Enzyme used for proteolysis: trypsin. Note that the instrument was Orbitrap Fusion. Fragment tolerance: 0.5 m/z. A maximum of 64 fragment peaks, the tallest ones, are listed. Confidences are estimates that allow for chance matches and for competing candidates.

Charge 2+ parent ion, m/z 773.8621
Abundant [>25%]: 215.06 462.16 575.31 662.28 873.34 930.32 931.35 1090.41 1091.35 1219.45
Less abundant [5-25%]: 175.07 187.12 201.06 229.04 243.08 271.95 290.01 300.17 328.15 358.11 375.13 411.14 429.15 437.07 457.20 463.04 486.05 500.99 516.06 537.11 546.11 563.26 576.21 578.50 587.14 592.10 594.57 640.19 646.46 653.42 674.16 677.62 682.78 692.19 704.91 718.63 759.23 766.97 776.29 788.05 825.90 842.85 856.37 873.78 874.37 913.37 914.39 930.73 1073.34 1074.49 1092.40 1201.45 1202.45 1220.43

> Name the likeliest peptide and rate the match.
#1 VDLEC(+57.02)GPNSISAER | 0.99

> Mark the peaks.
175.07 = y1 | 187.12 = a2 | 215.06 = b2 | 300.17 = a3 | 328.15 = b3 | 358.11 = y3-NH3 | 375.13 = y3 | 429.15 = a4 | 437.07 = y8^2 | 457.20 = b4 | 462.16 = y4 | 463.04 = y4+i | 575.31 = y5 | 576.21 = y5+i | 662.28 = y6 | 674.16 = b6 | 759.23 = y7-NH3 | 776.29 = y7 | 856.37 = y8-NH3 | 873.34 = y8 | 913.37 = y9-NH3 | 914.39 = y9-NH3+i | 930.32 = y9 | 1073.34 = y10-NH3 | 1074.49 = y10-NH3+i | 1090.41 = y10 | 1091.35 = y10+i | 1201.45 = y11-H2O | 1219.45 = y11 | 1220.43 = y11+i

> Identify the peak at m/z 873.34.
The ion at m/z 873.34 is y8, corresponding to the last 8 residues (PNSISAER), charge 1+.

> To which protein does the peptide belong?
Extracellular solute-binding protein, family 3 (Tery_4514, Q10W75), residues 102 to 115.

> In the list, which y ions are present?
y1, y3, y4, y5, y6, y7, y8, y9, y10 and y11.

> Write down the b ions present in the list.
b2, b3, b4 and b6.